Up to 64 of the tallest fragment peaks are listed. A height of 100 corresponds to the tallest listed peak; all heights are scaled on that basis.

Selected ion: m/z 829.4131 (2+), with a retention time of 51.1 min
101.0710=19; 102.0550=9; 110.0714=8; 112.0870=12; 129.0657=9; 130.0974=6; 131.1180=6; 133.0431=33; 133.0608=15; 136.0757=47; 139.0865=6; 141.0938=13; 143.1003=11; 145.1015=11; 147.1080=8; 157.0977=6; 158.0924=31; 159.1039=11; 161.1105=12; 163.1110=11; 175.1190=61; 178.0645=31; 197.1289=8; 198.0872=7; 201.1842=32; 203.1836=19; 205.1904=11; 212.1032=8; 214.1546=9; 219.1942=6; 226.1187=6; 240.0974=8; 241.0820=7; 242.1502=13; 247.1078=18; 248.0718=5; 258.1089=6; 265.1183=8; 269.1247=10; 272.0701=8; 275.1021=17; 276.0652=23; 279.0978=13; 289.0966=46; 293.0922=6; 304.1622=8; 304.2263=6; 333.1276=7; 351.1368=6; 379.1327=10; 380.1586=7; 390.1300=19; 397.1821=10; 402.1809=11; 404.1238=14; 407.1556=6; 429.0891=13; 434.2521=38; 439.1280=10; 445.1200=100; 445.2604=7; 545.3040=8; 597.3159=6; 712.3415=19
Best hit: [iTRAQ8plex]-EYDC[Carbamidomethyl]QILQER
How sure: very strong, 99%
Modified residues: an iTRAQ 8-plex tag on the N-terminus and carbamidomethylation on C4 | Chemical formula: C63[13C]7H112N19[15N]O24S | Calculated monoisotopic mass: 1656.8084 Da | Mass error: +1.9 ppm | Share of listed intensity explained: 33% | Cleavages seen: 6 of 9 | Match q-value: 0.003
What each peak is: y(1) = 175.1190; Y immonium = 136.0757; b(1) = 434.2521; C(cam) immonium = 133.0431; y(1)-NH3 = 158.0924; Q immonium = 101.0710; b(3) = 712.3415; int DC[Carbamidomethyl]Q = 404.1238; R-NH3 immonium = 112.0870; int C[Carbamidomethyl]QI = 402.1809; int YDC[Carbamidomethyl] = 439.1280; E immonium = 102.0550; y(2) = 304.1622; y(4) = 545.3040; b(2) = 597.3159

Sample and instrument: Source species: Rattus rattus. Protease: trypsin. Tandem mass spectra were obtained on LTQ Orbitrap Velos by means of HCD fragmentation.